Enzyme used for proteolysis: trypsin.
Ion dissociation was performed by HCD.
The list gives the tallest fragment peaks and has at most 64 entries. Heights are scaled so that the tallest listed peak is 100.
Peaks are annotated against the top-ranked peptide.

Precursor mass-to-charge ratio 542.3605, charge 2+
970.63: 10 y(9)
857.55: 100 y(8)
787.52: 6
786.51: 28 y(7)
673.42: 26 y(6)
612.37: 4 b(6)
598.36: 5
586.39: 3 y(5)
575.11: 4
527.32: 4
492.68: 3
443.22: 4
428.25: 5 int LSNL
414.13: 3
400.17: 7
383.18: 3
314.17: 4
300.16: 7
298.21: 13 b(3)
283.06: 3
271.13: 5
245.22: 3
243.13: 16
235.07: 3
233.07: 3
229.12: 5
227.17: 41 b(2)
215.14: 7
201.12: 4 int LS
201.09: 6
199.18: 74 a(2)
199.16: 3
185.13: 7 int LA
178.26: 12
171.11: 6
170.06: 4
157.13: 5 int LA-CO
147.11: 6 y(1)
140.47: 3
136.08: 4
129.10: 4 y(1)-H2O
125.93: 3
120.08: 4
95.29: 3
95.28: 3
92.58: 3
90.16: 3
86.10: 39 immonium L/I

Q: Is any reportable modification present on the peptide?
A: No, none to report.

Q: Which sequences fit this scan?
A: LLALSNLLVK
Match confidence: 0.99

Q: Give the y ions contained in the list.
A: y1, y5, y6, y7, y8 and y9.

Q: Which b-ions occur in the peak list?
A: b2, b3 and b6.

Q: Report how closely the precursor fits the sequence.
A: Calculated m/z: 542.3604; error: +0.1 ppm.